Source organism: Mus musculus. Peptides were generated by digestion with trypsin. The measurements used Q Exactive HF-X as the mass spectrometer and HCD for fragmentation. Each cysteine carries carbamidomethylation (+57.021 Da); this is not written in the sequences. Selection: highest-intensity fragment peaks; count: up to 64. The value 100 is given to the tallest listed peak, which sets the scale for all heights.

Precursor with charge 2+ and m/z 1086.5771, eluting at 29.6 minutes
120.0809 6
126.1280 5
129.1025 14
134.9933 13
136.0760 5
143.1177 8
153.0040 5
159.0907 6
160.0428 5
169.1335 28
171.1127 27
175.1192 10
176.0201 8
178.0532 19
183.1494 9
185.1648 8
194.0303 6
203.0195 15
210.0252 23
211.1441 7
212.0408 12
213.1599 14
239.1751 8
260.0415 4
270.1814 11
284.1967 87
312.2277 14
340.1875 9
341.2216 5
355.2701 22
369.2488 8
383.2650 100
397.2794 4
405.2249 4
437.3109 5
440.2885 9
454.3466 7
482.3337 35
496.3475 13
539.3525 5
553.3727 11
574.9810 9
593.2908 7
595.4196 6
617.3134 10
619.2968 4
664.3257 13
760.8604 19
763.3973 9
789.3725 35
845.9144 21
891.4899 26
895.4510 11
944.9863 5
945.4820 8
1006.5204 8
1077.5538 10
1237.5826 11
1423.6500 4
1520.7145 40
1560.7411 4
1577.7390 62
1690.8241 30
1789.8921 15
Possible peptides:
* AVLVVLGPWCADKVAGMMVR (almost certain)
Modifications: only the fixed ones
Calculated mass: 2171.1417 Da
Protein match: Endoribonuclease Dicer (Dicer1, Q8R418)
Location: 308-327
Organism: Mus musculus
Order taken from the database: A1-V2, P8-W9, G16-M17, M18-V19
Fragment annotation:
a2: 143.1177
W immonium: 159.0907
b2: 171.1127
y1: 175.1192
VL-CO internal: 185.1648
VL internal: 213.1599
VLG internal: 270.1814
b3: 284.1967
VLV internal: 312.2277
a4: 355.2701
VVLG internal: 369.2488
b4: 383.2650
y3: 405.2249
b5: 482.3337
y5: 593.2908
b6: 595.4196
y11²⁺: 619.2968
y6: 664.3257
y13²⁺: 760.8604
y7: 763.3973
y14²⁺: 789.3725
y15²⁺: 845.9144
y8: 891.4899
y16²⁺: 895.4510
y17²⁺: 944.9863
y17²⁺ isotope: 945.4820
y9: 1006.5204
y10: 1077.5538
y11: 1237.5826
y13: 1520.7145
y14: 1577.7390
y15: 1690.8241
y16: 1789.8921